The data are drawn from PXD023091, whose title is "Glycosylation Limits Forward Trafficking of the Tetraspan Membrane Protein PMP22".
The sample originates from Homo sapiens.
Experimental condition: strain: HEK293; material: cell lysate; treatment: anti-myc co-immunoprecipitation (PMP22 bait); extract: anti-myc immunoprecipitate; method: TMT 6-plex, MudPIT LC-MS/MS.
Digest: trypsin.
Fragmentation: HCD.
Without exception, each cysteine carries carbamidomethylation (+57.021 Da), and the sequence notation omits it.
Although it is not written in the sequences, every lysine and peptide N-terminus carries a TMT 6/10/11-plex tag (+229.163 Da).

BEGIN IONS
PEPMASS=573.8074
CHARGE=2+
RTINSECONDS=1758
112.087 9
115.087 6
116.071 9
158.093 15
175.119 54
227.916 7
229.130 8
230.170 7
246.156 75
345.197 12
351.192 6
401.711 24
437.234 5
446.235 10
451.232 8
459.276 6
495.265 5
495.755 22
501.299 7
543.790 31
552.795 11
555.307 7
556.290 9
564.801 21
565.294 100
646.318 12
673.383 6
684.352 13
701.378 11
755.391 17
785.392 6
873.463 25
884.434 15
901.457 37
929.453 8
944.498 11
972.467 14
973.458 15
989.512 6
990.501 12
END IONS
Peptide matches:
#1 DRAEAEAR (95%)
Mods: only the fixed ones
Chemical formula: C43[13C]4H80N15[15N]O17
Calculated monoisotopic mass: 1145.5992 Da
Precursor mass error: +0.9 ppm
Backbone bonds with an ion: 5 of 7
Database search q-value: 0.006
Order not shown by the fragments: A3-E4, A5-E6
Peak annotations: 112.087 Imm-R-NH3, 158.093 y1-NH3, 175.119 y1, 229.130 y2-NH3, 230.170 cleaved tag, 246.156 y2, 345.197 b1, 351.192 b4(2+), 401.711 y7(2+), 446.235 y4, 451.232 b6(2+), 501.299 b2, 555.307 b3-NH3, 564.801 precursor-H2O(2+), 565.294 precursor-NH3(2+), 646.318 y6, 673.383 a4, 684.352 b4-NH3, 701.378 b4, 755.391 b5-NH3, 785.392 y7-NH3, 873.463 a6, 884.434 b6-NH3, 901.457 b6